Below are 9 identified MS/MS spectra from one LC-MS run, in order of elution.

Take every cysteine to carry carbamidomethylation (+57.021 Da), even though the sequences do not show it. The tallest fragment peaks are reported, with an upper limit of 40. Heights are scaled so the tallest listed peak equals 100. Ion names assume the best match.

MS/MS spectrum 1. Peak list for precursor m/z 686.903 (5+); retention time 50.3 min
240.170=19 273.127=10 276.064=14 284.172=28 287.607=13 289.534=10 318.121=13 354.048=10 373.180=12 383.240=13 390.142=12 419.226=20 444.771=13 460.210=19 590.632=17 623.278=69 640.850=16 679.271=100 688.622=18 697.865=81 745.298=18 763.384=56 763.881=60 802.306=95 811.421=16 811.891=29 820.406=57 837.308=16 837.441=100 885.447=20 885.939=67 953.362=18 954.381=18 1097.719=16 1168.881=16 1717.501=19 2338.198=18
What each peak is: internal CD 276.064 | y2 284.172 | b3 373.180 | y3 383.240 | y7++ 419.226 | b4 460.210 | b5 623.278 | b11++ 679.271 | y12++ 697.865 | y13++ 763.384 | y13++ isotope 763.881 | b13++ 802.306 | y14-NH3++ 811.891 | y14++ 820.406 | b14-NH3++ 837.308 | y7 837.441 | b16++ 953.362 | b8 954.381
Candidates:
- RSESYSEDKCDMDSTNMDSNLKPEEVVHK [0.90]

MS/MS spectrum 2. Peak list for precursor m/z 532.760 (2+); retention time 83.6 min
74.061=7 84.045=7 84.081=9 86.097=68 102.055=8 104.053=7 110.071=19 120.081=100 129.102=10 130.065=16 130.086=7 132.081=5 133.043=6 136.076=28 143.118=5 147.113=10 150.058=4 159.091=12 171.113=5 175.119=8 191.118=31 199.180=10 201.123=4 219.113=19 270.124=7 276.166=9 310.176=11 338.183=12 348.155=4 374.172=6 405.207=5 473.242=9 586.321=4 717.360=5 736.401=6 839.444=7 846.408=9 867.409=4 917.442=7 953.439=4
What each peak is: imm. E-H2O 84.045 | imm. K-NH3 84.081 | imm. L/I 86.097 | imm. E 102.055 | imm. M 104.053 | imm. F 120.081 | y1-H2O 129.102 | y1-NH3 130.086 | imm. Y 136.076 | y1 147.113 | a2 191.118 | b2 219.113 | y2 310.176 | b3 348.155 | internal EML 374.172 | y3 473.242 | y4 586.321 | y5 717.360 | y6 846.408 | y7 917.442
Candidates:
- FAEMLYYK [0.99]

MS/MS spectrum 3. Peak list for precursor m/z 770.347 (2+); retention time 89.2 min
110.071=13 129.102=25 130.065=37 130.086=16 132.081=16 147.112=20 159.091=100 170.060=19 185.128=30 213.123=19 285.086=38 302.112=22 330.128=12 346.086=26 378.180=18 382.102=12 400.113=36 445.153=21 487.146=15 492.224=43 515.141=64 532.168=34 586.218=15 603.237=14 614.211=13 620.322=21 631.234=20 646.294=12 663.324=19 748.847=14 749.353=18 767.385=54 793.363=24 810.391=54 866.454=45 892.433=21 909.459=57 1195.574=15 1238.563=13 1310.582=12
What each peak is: y1-H2O 129.102 | y1-NH3 130.086 | y1 147.112 | imm. W 159.091 | b2 302.112 | internal DDV 330.128 | internal DDD 346.086 | y3 378.180 | internal DDDV 445.153 | y4 492.224 | b4 532.168 | a5 603.237 | b5 631.234 | y5-NH3 646.294 | y5 663.324 | y6-NH3 793.363 | y6 810.391 | y7-NH3 892.433 | y7 909.459
Candidates:
- WDDDVVFK(+43.01)NCAK [0.99]

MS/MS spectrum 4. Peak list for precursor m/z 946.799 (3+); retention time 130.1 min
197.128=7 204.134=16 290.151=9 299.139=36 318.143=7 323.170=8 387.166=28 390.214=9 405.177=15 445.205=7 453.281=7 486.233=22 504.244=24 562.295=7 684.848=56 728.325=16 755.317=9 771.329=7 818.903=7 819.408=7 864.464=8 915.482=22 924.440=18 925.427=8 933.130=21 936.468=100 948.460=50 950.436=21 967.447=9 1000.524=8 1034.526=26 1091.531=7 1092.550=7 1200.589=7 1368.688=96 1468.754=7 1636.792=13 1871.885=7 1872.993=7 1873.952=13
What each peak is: internal PV 197.128 | y2 204.134 | internal PGY 318.143 | y3 390.214 | internal PGYS 405.177 | internal PGYSV 504.244 | y5 562.295 | y13++ 684.848 | b6 771.329 | y18++ 936.468 | b8-NH3 950.436 | b8 967.447 | y9 1000.524 | y20++ 1034.526 | y11 1200.589 | y13 1368.688
Candidates:
- (+43.01)-YYGTKDPVPGYSVPAAEHSTITAWGK [0.90]

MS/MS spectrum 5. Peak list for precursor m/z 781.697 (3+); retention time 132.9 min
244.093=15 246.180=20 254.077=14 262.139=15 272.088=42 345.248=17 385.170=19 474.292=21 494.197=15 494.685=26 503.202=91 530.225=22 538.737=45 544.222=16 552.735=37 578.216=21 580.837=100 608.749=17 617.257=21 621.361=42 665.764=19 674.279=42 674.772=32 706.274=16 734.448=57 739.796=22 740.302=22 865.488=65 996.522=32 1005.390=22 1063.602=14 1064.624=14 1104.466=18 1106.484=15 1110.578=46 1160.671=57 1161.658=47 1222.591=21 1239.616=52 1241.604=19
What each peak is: internal EN 244.093 | y2 246.180 | y3 345.248 | y4 474.292 | b9-H2O++ 494.197 | b9-NH3++ 494.685 | b9++ 503.202 | b10-NH3++ 544.222 | b10++ 552.735 | b5 578.216 | b11-NH3++ 608.749 | b11++ 617.257 | y5 621.361 | b12-NH3++ 665.764 | b12++ 674.279 | b6 706.274 | y6 734.448 | b13++ 739.796 | b13++ isotope 740.302 | y7 865.488 | y8 996.522 | b9 1005.390 | b10 1104.466 | y9 1110.578 | y10-NH3 1222.591 | y10 1239.616
Candidates:
- MN(+0.98)GHHQQNGVENMMLFEVVK [0.98]

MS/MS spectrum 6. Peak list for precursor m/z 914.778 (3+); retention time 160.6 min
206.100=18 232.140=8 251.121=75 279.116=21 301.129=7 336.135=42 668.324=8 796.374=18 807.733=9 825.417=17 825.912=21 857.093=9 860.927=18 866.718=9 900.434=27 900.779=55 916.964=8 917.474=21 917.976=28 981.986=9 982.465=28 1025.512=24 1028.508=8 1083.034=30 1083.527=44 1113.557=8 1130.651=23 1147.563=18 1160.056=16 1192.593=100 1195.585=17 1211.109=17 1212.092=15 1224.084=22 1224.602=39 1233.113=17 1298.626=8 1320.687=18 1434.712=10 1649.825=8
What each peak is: y2 232.140 | y5 668.324 | y6 796.374 | y21+++ 807.733 | y13++ 825.417 | y13++ isotope 825.912 | y14++ 860.927 | y15++ 917.474 | y15++ isotope 917.976 | y16++ 981.986 | y7 982.465 | y17++ 1025.512 | y18++ 1083.034 | y18++ isotope 1083.527 | y9 1192.593 | y21++ 1211.109 | y10 1320.687 | y11 1434.712 | y13 1649.825
Candidates:
- (+43.01)-MFGAKDSELASQNKPLWQCYLGR [0.98]

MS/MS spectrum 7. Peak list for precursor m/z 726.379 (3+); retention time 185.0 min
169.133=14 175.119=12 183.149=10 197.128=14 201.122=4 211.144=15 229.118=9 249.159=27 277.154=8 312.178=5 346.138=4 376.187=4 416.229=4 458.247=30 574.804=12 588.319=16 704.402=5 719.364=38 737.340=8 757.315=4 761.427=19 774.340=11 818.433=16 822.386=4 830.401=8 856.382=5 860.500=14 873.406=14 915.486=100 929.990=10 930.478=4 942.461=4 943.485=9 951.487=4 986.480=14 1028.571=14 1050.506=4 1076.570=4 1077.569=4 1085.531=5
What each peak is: internal PV-CO 169.133 | y1 175.119 | internal LP-CO 183.149 | internal PV 197.128 | internal EV-CO 201.122 | internal LP 211.144 | internal EV 229.118 | internal YI-CO 249.159 | internal YI 277.154 | y2 312.178 | y7++ 458.247 | y4 588.319 | y5 719.364 | y6 818.433 | y7 915.486 | y8 1028.571
Candidates:
- (+43.01)-LYPFKNDEVLPVMYIHR [0.99]

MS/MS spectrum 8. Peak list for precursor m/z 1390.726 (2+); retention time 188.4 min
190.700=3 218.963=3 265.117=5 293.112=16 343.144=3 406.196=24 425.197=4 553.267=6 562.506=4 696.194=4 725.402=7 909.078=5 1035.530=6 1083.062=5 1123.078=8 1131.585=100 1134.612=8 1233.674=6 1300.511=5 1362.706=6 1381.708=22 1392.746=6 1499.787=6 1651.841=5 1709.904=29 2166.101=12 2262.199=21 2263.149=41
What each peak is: a2 265.117 | b2 293.112 | b3 406.196 | y7 725.402 | y9 1035.530 | y19++ 1083.062 | y20-NH3++ 1123.078 | y20++ 1131.585 | y10 1134.612 | y11 1233.674 | y12 1362.706 | precursor-H2O++ 1381.708 | y13 1499.787 | y15 1709.904 | y20 2262.199
Candidates:
- EYLLPPETQPLHEVVYFSAAHALR [0.90]

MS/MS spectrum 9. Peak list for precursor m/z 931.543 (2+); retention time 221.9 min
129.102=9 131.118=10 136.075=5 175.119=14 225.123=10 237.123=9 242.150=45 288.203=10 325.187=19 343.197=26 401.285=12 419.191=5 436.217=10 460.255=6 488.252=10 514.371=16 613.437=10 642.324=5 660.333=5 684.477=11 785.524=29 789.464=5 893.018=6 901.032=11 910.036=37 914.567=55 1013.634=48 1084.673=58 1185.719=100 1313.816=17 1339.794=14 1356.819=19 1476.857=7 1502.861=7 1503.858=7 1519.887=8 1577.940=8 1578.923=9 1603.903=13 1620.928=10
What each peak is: imm. Y 136.075 | y1 175.119 | b2-NH3 225.123 | b2 242.150 | y2 288.203 | b3-H2O 325.187 | b3 343.197 | y3 401.285 | internal TYK(+43.01) 436.217 | b4-H2O 488.252 | y4 514.371 | y5 613.437 | b5-NH3 660.333 | y6 684.477 | y7 785.524 | y8 914.567 | y9 1013.634 | y10 1084.673 | y11 1185.719 | y12-NH3 1339.794 | y12 1356.819 | y13-NH3 1502.861 | y13-NH3 isotope 1503.858 | y13 1519.887 | y14-NH3 1603.903 | y14 1620.928
Candidates:
- LQTYK(+43.01)TAVETAVLLLR [0.99]

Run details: Material from Homo sapiens was analysed. Conditions of this sample: strain: LoVo. Digested with trypsin. Fragmentation = HCD.